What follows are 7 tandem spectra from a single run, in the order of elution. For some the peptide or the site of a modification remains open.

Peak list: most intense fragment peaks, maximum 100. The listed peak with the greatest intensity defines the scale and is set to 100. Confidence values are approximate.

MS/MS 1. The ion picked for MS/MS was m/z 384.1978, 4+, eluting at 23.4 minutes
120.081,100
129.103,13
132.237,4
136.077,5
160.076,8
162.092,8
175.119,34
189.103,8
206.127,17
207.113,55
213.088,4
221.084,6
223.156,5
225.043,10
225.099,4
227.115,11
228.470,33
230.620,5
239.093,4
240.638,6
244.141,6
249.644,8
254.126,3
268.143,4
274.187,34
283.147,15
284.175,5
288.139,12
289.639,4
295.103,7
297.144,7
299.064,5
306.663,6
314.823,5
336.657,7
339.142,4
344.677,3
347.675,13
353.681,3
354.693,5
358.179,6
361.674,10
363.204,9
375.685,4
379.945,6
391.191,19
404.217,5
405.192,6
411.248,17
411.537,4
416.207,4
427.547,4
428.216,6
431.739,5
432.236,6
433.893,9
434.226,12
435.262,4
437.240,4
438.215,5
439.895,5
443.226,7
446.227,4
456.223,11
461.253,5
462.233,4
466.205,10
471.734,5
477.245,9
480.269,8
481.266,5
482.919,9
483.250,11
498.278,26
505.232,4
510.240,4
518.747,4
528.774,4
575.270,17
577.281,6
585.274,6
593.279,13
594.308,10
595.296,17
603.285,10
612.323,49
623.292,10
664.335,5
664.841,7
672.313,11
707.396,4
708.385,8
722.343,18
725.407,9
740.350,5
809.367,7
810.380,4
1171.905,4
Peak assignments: 175.119: y1 | 274.187: y2 | 411.248: y3 | 206.127: y3²⁺ | 498.278: y4 | 249.644: y4²⁺ | 612.323: y5 | 306.663: y5²⁺ | 725.407: y6 | 363.204: y6²⁺ | 431.739: y7²⁺ | 528.774: y9²⁺ | 433.893: y11³⁺ | 482.919: y12³⁺ | 672.313: b6 | 336.657: b6²⁺ | 809.367: b7 | 405.192: b7²⁺ | 518.747: b9²⁺ | 480.269: y4-H2O | 240.638: y4-H2O²⁺ | 594.308: y5-H2O | 595.296: y5-NH3 | 707.396: y6-H2O | 708.385: y6-NH3 | 354.693: y6-NH3²⁺ | 471.734: y8-NH3²⁺ | 230.620: b4-H2O²⁺ | 510.240: b9-NH3²⁺ | 207.113: a2 | 379.945: prec-NH3⁴⁺ | 225.099: int(SH) | 244.141: int(SR) | 339.142: int(NSH) | 120.081: F immonium | 434.226: y11³⁺ M+1 | 483.250: y12³⁺ M+1
Assignment: SFSRPD[Dehydrated]HLNSHVR, probability 55%; else S[Dehydrated]FSRPDHLNSHVR, probability 15%; else SFS[Dehydrated]RPDHLNSHVR, probability 15%
The peaks do not settle the modification site.
Source protein: Myc-associated zinc finger protein (MAZ, P56270) | Location: 345-357

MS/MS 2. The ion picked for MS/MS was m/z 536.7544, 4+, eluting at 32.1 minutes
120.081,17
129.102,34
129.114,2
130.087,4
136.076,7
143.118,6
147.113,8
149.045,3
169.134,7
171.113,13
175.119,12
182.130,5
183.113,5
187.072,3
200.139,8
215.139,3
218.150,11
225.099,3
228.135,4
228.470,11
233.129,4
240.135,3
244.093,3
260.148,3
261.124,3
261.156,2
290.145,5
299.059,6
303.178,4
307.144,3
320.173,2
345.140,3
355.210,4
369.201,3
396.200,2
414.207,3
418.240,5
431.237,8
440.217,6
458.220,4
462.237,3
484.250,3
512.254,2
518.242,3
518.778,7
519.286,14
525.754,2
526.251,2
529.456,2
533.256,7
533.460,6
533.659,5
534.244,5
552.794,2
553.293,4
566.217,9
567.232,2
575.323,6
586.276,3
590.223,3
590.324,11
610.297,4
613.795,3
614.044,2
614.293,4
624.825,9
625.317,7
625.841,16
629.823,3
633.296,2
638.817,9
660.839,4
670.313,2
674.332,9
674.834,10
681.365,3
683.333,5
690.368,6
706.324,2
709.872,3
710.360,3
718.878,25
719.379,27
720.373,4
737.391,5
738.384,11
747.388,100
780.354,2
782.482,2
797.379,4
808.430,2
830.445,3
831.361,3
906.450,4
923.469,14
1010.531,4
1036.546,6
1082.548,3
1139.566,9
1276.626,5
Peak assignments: no assignments
Assignment: unassigned

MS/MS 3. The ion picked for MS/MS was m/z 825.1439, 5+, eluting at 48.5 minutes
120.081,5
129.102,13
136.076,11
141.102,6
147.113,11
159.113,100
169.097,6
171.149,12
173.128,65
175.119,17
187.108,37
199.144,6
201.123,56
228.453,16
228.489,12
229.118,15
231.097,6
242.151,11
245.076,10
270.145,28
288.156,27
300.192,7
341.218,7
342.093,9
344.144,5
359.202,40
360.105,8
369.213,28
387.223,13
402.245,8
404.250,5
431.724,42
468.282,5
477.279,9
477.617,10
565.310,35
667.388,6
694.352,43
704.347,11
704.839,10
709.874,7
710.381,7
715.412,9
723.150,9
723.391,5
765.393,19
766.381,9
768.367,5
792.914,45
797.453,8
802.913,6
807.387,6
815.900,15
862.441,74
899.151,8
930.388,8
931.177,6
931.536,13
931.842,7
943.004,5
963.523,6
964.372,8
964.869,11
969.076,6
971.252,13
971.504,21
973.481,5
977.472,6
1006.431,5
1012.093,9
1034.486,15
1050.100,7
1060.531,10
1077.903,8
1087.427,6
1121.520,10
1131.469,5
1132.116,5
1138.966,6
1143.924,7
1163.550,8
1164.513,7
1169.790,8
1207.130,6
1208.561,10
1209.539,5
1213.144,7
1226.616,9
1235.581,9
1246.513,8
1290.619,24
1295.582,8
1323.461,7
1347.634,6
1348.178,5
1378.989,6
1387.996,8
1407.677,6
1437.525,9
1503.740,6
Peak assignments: 175.119: y1 | 402.245: y3 | 565.310: y4 | 694.352: y5 | 765.393: y6 | 862.441: y7 | 431.724: y7²⁺ | 977.472: y8 | 1034.486: y9 | 1121.520: y10 | 1208.561: y11 | 1295.582: y12 | 930.388: y25³⁺ | 1050.100: y28³⁺ | 1131.469: y30³⁺ | 1169.790: y31³⁺ | 187.108: b2 | 288.156: b3 | 387.223: b4 | 1087.427: b30³⁺ | 169.097: b2-H2O | 270.145: b3-H2O | 369.213: b4-H2O | 468.282: b5-H2O | 159.113: a2 | 171.149: int(VV-CO) | 173.128: int(VT-CO) | 199.144: int(VV) | 201.123: int(VT) | 229.118: int(VE) | 245.076: int(ED) | 300.192: int(VTV) | 342.093: int(EDD-H2O) | 344.144: int(VED) | 360.105: int(EDD) | 136.076: Y immonium
Assignment: SVTVVEDDEDEDGDDLLHHHHGSHC[Trioxidation]SSSGDPAEYNLR, probability 65%; else another sequence or form, probability 35%

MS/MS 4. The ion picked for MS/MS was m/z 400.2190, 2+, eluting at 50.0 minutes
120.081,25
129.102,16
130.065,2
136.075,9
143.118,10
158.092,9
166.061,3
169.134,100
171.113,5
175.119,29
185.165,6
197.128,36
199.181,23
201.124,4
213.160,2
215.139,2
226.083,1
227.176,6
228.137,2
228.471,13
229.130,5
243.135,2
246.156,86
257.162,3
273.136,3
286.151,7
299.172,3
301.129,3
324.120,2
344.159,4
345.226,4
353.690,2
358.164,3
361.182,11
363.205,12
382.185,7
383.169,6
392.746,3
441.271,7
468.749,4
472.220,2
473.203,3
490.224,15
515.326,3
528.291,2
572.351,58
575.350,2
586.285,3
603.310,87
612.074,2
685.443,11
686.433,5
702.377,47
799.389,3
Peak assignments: 175.119: y1 | 246.156: y2 | 361.182: y3 | 490.224: y4 | 603.310: y5 | 702.377: y6 | 197.128: b2 | 158.092: y1-NH3 | 229.130: y2-NH3 | 344.159: y3-NH3 | 472.220: y4-H2O | 473.203: y4-NH3 | 586.285: y5-NH3 | 169.134: a2 | 185.165: int(VI-CO) | 213.160: int(VI) | 215.139: int(IE-CO) | 243.135: int(IE)
Assignment: PVIEDAR, probability 80%; else PVLEDAR, probability 15%
Mass alone cannot separate the I and L versions.

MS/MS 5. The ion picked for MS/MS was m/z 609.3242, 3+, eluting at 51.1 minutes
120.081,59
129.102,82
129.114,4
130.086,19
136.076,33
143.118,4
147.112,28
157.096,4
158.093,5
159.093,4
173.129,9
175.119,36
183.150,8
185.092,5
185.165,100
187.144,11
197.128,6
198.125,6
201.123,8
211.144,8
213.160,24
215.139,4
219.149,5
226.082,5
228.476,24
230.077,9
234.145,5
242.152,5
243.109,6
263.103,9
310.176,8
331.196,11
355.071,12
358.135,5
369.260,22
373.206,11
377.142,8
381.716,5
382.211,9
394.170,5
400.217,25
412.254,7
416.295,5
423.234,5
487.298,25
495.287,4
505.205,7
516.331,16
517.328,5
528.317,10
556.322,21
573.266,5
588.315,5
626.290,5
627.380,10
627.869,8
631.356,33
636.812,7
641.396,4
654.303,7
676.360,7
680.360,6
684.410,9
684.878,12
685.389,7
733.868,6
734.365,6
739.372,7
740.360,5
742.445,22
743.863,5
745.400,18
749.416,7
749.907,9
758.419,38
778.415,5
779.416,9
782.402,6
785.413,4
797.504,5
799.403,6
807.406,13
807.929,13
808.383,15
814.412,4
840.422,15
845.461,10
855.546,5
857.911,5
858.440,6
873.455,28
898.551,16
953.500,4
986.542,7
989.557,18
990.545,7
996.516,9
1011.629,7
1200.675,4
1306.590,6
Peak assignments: 147.112: y1 | 234.145: y2 | 331.196: y3 | 626.290: y5 | 739.372: y6 | 840.422: y7 | 953.500: y8 | 369.260: b3 | 516.331: b4 | 631.356: b5 | 745.400: b6 | 373.206: b6²⁺ | 873.455: b7 | 986.542: b8 | 1200.675: b10 | 129.102: y1-H2O | 130.086: y1-NH3 | 157.096: y3-H2O²⁺ | 400.217: y4-H3PO4 | 528.317: y5-H3PO4 | 641.396: y6-H3PO4 | 742.445: y7-H3PO4 | 680.360: y12-H3PO4²⁺ | 129.114: a1 | 845.461: a7 | 358.135: int(DNQ) | 377.142: int(FDN) | 505.205: int(FDNQ) | 120.081: F immonium
Assignment: RLVFDNQLTIKS[Phospho]PSK, probability 98%
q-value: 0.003 | Source protein: Cell division control protein 6 homolog (CDC6, Q99741) | Location: 95-109

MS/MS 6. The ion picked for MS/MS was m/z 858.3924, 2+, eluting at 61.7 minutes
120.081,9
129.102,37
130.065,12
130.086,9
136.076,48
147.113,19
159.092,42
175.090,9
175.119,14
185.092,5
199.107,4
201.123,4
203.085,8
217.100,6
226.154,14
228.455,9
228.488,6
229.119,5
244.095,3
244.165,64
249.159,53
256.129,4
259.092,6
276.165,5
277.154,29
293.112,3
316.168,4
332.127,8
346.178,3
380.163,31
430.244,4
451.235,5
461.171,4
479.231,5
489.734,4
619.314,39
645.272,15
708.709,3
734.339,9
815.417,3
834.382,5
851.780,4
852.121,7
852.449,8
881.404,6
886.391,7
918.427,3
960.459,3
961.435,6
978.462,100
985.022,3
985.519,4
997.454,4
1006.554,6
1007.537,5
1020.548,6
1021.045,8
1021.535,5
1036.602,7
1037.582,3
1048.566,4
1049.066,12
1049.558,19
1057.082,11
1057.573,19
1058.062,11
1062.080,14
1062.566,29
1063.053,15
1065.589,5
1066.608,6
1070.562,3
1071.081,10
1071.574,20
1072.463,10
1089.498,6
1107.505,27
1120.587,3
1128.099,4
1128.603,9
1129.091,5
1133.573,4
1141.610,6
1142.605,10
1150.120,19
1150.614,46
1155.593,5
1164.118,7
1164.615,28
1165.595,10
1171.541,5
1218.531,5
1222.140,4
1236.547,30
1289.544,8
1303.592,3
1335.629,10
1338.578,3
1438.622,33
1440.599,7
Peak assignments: 175.119: y1 | 619.314: y6 | 734.339: y7 | 881.404: y8 | 978.462: y9 | 489.734: y9²⁺ | 1107.505: y10 | 1236.547: y11 | 1438.622: y13 | 277.154: b2 | 380.163: b3 | 479.231: b4 | 960.459: y9-H2O | 961.435: y9-NH3 | 1089.498: y10-H2O | 1218.531: y11-H2O | 249.159: a2 | 451.235: a4 | 316.168: int(ICV) | 332.127: int(CVE) | 461.171: int(CVEE) | 120.081: F immonium | 136.076: Y immonium
Assignment: YICVEEPFDGTNTAR with an M+1 precursor, probability 99%
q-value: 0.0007 | Source protein: Poly(A) RNA polymerase GLD2 (TENT2, Q6PIY7) | Location: 429-443

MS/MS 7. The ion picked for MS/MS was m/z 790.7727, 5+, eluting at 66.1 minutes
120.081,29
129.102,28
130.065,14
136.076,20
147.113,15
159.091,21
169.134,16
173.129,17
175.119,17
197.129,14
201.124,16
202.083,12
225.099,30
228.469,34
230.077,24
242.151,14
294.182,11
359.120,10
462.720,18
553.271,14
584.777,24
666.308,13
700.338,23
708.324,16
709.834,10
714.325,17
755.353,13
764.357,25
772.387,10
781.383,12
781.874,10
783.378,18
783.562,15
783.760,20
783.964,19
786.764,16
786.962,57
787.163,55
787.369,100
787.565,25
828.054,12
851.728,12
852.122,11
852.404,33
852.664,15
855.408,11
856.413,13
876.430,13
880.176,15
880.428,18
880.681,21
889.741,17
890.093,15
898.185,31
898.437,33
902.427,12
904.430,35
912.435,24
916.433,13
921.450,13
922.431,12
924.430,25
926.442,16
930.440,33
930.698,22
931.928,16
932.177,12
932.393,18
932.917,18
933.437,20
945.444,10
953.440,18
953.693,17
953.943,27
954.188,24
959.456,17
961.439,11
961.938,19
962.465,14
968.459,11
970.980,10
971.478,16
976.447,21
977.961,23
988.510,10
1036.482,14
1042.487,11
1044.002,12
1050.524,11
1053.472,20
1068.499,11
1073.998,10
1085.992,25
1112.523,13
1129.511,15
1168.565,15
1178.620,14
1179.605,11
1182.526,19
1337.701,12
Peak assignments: 175.119: y1 | 553.271: y5 | 700.338: y6 | 787.369: y7 | 924.430: y8 | 462.720: y8²⁺ | 1053.472: y9 | 1182.526: y10 | 904.430: y16²⁺ | 932.917: y17²⁺ | 976.447: y18²⁺ | 225.099: b2 | 1168.565: b11 | 584.777: b11²⁺ | 764.357: b14²⁺ | 930.440: b17²⁺ | 666.308: b18³⁺ | 1042.487: b19²⁺ | 714.325: b20³⁺ | 828.054: b23³⁺ | 851.728: b24³⁺ | 889.741: b25³⁺ | 1036.482: y19-NH3²⁺ | 755.353: b14-H2O²⁺ | 786.764: prec-H2O⁵⁺ | 786.962: prec-NH3⁵⁺ | 120.081: F immonium | 136.076: Y immonium | 787.163: prec-NH3⁵⁺ M+1
Assignment: HSGNFPGRDSLPFDFQGHSGPPFANVEEHSFSYGAR with an M+2 precursor, probability 85%; else another sequence or form, probability 15%
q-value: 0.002 | Source protein: RNA-binding protein 6 (RBM6, P78332) | Location: 43-78

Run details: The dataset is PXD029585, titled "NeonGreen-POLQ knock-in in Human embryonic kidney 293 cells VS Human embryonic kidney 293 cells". Material from Homo sapiens was analysed. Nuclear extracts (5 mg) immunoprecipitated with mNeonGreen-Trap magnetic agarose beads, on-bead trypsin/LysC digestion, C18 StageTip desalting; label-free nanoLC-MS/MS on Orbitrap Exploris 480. Experimental condition: strain: HEK-293T; material: nuclear extract; extract: mNeonGreen-Trap immunoprecipitation. Enzyme: trypsin. Note that the data were acquired on Orbitrap Exploris 480 with HCD fragmentation.